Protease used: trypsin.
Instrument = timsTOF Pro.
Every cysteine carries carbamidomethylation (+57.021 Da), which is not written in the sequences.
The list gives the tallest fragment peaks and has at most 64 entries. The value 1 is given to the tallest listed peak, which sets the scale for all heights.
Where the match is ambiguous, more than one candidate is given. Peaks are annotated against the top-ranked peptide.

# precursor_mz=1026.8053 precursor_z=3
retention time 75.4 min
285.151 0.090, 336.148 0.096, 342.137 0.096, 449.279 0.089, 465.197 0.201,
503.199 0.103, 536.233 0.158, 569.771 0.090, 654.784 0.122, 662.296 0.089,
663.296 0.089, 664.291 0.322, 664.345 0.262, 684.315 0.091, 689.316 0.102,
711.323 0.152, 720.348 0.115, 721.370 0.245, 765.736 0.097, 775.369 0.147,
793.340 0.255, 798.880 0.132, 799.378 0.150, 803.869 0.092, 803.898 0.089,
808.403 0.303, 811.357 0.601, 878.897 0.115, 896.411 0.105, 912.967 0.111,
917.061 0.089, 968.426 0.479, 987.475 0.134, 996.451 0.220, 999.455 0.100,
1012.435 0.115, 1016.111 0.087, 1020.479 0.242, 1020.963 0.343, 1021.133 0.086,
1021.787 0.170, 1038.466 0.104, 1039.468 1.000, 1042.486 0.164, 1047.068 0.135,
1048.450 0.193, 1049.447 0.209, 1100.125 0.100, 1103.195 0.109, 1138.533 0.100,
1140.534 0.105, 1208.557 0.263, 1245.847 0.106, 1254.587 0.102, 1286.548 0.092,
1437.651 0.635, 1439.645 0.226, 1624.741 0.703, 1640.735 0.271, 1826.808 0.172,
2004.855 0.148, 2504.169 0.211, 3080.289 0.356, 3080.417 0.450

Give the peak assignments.
y6	664.345
y7 +G	721.370
y8 +S	808.403
y9 +C	968.426
y10 +A	1039.468
y11 +V	1138.533
y11++	569.771
y15	1640.735
b4	465.197
b5 +A	536.233
b6 +Q	664.291
b7 +F	811.357
b15	1624.741
b17 +MA	1826.808
b7-H2O	793.340
p-NH3+++	1021.133

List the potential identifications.
ATYEAQFGQGSGQIWMANVACSGSESTLK (confidence 0.99)